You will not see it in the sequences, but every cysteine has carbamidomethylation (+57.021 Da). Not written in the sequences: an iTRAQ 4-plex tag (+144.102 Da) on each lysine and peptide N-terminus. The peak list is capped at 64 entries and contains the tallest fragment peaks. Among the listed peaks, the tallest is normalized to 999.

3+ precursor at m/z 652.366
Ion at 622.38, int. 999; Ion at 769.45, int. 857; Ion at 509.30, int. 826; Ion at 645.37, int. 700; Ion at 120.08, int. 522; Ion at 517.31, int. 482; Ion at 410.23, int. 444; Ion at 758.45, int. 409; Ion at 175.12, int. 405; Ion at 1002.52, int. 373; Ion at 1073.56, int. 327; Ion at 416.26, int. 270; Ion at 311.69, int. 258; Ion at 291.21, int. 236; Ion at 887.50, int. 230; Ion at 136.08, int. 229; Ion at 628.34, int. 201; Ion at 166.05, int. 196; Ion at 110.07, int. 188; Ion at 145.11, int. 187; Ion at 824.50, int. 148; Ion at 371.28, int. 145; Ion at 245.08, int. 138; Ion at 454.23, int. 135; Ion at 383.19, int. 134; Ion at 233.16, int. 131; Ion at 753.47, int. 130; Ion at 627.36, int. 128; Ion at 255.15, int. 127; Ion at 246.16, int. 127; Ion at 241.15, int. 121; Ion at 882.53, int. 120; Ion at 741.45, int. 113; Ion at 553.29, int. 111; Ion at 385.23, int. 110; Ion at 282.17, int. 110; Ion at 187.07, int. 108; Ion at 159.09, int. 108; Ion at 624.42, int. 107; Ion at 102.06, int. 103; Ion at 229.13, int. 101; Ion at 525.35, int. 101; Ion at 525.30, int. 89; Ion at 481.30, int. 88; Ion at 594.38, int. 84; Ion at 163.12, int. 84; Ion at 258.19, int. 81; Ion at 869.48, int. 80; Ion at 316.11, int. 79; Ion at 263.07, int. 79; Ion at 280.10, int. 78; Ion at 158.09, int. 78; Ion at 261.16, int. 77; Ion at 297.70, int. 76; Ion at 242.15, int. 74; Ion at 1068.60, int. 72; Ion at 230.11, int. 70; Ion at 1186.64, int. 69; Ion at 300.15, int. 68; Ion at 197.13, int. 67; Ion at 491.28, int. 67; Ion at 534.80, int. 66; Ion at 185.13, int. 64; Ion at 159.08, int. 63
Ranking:
1. HQVLFIADEIQTGLAR [99%]
Modified residues: only the fixed ones | Molecular formula: C85[13C]3H143N24[15N]O25 | Calculated monoisotopic mass: 1954.0758 Da | Intensity explained: 80% | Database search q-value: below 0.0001 | Protein: Ornithine aminotransferase, mitochondrial (Oat, P29758) | Species: Mus musculus | Neutral mass: 1954.076 Da | Order not shown by the fragments: G13-L14
Peak identities: 622.38 -> b4; 769.45 -> b5; 509.30 -> b3; 645.37 -> y6; 120.08 -> imm. F; 517.31 -> y5; 410.23 -> b2; 758.45 -> y7; 175.12 -> y1; 1002.52 -> y9; 1073.56 -> y10; 416.26 -> y4; 311.69 -> b4^2; 887.50 -> y8; 628.34 -> y6-17; 110.07 -> imm. H; 145.11 -> whole tag; 245.08 -> int DE; 233.16 -> int LF-28; 627.36 -> y6-18; 255.15 -> b3^2; 246.16 -> y2; 882.53 -> b6; 741.45 -> a5; 385.23 -> b5^2; 282.17 -> b1; 187.07 -> int AD; 102.06 -> imm. E; 229.13 -> y2-17; 481.30 -> a3; 594.38 -> a4; 869.48 -> y8-18; 316.11 -> int ADE; 158.09 -> y1-17; 261.16 -> int LF; 242.15 -> int IQ; 1068.60 -> b8; 230.11 -> int QT; 1186.64 -> y11; 300.15 -> int IAD; 534.80 -> b8^2; 185.13 -> int IA; 159.08 -> int TG

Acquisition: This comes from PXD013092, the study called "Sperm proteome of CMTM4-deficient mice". Sampled organism(s): Mus musculus. Sample details: material: sperm; itraq mix: Cmtm4 knockout and wild type. Cleaved with trypsin. Mass spectrometer used: Q Exactive.